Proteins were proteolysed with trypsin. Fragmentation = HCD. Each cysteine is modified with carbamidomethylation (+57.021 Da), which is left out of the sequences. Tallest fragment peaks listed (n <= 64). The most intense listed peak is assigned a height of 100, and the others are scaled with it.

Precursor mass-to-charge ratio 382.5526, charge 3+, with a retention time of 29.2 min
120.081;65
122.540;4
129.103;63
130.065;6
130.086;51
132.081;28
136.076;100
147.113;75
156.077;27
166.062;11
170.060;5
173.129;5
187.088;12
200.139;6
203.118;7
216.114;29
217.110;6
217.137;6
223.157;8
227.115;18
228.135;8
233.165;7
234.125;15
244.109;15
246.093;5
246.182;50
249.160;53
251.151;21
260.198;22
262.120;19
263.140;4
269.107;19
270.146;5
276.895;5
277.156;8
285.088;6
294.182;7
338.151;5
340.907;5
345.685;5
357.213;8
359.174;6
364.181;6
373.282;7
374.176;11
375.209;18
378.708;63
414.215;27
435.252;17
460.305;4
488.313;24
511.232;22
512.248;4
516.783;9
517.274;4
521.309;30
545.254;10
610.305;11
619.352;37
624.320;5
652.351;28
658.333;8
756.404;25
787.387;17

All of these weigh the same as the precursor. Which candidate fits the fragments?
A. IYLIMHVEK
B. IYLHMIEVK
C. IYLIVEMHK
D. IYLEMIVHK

B, which is IYLHMIEVK.

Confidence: 0.99
Peak identities: [(147.113, "y1"), (246.182, "y2"), (488.313, "y4"), (619.352, "y5"), (756.404, "y6"), (378.708, "y6^2"), (435.252, "y7^2"), (516.783, "y8^2"), (277.156, "b2"), (658.333, "b5"), (129.103, "y1-H2O"), (130.086, "y1-NH3"), (357.213, "y3-H2O"), (249.160, "a2"), (223.157, "internal LH-CO"), (251.151, "internal LH"), (269.107, "internal HM"), (374.176, "internal MIE"), (414.215, "internal YLH"), (511.232, "internal HMIE"), (545.254, "internal YLHM"), (136.076, "immonium Y")]